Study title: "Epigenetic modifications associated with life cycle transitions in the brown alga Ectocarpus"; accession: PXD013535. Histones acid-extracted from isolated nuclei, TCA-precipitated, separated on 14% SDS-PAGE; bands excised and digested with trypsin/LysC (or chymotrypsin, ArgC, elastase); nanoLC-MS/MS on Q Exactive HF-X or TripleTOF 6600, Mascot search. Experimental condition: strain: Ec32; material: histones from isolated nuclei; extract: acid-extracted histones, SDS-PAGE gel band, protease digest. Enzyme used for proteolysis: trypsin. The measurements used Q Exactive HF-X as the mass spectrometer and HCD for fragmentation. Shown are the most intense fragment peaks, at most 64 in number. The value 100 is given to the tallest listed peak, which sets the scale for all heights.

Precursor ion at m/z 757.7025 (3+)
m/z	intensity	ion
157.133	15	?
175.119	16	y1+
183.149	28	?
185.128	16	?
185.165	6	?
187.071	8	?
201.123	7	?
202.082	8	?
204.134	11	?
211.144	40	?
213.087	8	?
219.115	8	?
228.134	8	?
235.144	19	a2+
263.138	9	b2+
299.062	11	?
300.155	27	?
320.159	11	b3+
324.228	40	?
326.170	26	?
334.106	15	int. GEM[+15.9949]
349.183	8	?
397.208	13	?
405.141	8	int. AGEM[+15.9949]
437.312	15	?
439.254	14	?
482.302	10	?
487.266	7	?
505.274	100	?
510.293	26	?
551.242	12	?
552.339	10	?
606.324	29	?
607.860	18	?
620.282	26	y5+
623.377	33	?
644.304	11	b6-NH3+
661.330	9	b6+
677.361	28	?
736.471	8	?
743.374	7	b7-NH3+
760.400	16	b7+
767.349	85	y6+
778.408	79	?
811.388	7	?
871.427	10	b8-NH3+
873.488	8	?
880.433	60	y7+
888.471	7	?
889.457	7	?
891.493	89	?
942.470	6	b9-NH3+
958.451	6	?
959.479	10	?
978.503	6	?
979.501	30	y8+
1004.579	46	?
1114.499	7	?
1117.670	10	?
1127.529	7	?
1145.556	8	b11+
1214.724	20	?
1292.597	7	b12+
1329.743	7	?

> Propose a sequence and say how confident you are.
VYGLNNVQAGEM[+15.9949]VIFDC[+57.0215]GLR
Confidence: 99%
Further peaks fit a co-eluting peptide: LADPLLLTATPGFGK (2+, m/z 757.44): b2+ = 185.128 | y2+ = 204.134 | b3+ = 300.155 | b4+ = 397.208 | y5+ = 505.274 | b5+ = 510.293 | y6+ = 606.324 | b6+ = 623.377 | y7+ = 677.361 | y8+ = 778.408 | y9+ = 891.493 | y10+ = 1004.579 | y13+ = 1329.743